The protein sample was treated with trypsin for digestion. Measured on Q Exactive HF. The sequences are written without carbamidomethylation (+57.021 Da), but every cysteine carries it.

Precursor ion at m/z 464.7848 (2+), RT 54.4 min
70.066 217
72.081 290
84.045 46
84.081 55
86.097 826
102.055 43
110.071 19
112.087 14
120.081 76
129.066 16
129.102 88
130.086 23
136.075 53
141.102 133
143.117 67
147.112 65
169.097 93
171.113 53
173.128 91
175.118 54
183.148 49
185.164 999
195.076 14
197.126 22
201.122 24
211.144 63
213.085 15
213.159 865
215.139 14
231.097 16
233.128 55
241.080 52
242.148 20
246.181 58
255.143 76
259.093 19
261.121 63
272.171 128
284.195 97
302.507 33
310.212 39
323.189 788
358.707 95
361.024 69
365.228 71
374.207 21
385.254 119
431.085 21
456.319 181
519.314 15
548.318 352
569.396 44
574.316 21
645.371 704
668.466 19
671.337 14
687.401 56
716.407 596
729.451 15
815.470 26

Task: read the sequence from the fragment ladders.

For the precursor at m/z 464.7848 in charge state 2+, the neutral mass is 927.555 Da.

y fragments, read from the C-terminus, starting with one water and one proton (19.018):
y1 175.118: +156.100 = R
y2 272.171: +97.053 = P
y3 385.254: +113.083 = L/I
y4 548.318: +163.064 = Y
y5 645.371: +97.053 = P
y6 716.407: +71.036 = A
y7 815.470: +99.063 = V
The gap from the last y ion to the whole peptide (MH+) is 113.09, which corresponds to L/I

The b series goes from the N-terminus, and its starting value is a proton (1.007):
b2 213.159: +212.152 = a gap that may be L/I + V (this step gives no order)
b3 284.195: +71.036 = A

The match is LVAPYLPR (calculated mass 927.554 Da). The mass differences alone cannot distinguish L from I.

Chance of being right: 0.99
Fragment matches: 70.066 (imm(P)) | 72.081 (imm(V)) | 86.097 (imm(L/I)) | 112.087 (imm(R-NH3)) | 136.075 (imm(Y)) | 141.102 (AP-CO internal) | 143.117 (VA-CO internal) | 169.097 (AP internal) | 171.113 (VA internal) | 175.118 (y1) | 183.148 (LP-CO internal) | 185.164 (a2) | 211.144 (LP internal) | 213.159 (b2) | 233.128 (PY-CO internal) | 255.143 (y2-NH3) | 261.121 (PY internal) | 272.171 (y2) | 284.195 (b3) | 323.189 (y5^2+) | 358.707 (y6^2+) | 374.207 (PYL internal) | 385.254 (y3) | 548.318 (y4) | 645.371 (y5) | 716.407 (y6) | 815.470 (y7)